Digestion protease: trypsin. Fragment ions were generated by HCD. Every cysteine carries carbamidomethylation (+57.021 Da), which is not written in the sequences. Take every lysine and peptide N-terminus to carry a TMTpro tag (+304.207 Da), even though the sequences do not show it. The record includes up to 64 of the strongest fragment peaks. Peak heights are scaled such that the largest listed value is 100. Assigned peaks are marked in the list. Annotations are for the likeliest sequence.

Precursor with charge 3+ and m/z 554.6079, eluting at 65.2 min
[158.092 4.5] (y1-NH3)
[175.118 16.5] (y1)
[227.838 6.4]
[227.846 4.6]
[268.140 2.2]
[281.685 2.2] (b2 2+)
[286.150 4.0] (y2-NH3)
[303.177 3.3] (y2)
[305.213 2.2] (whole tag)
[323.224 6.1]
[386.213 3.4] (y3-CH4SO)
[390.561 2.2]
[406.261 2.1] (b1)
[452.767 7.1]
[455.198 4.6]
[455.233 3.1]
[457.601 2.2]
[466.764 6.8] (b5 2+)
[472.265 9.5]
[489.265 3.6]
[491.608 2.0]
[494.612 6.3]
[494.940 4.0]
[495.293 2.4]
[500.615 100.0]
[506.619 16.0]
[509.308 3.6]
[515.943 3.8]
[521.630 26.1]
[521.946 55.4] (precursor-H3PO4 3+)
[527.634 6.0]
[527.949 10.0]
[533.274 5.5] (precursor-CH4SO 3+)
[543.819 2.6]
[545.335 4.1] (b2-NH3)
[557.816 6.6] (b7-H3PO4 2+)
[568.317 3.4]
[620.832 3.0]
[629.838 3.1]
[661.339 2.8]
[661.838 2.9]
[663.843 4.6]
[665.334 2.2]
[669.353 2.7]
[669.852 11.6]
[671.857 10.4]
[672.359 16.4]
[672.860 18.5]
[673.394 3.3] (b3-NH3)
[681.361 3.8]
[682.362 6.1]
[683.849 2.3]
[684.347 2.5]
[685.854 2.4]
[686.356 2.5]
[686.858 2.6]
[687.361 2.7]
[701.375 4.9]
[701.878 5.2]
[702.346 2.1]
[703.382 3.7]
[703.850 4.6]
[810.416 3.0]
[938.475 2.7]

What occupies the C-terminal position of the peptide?
R (arginine).

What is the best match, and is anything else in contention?
1) TRQQNIS(ph)M(ox)QR, probability 99%

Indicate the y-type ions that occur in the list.
y1 and y2.

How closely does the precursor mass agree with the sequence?
Theoretical m/z 554.6086; mass error -1.3 ppm.

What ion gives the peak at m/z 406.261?
The ion at m/z 406.261 is b1, corresponding to the first residue (T), charge 1+.

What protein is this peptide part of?
Pericentriolar material 1 protein (PCM1, Q15154), residues 971 to 980.